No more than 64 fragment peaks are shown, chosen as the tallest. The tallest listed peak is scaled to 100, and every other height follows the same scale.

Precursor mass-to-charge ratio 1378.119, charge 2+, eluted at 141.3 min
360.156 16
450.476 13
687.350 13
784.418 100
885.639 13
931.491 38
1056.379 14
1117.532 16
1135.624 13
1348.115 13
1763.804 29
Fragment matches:
  784.418 y(7)
  931.491 y(8)
  1117.532 y(10)
  1763.804 y(16)
  360.156 internal PFD
Top hit: DLFGAEPFDPFNC(+57.02)GAADFPPDIQSK
ID confidence: 0.60

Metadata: Sample source (organism): Homo sapiens. Recorded for this sample: material: retinal pigment epithelium, organelle-enriched fraction; clinical group: early AMD (Minnesota Grading System stage 2). The digesting enzyme was trypsin. The instrument used was Orbitrap Fusion Lumos.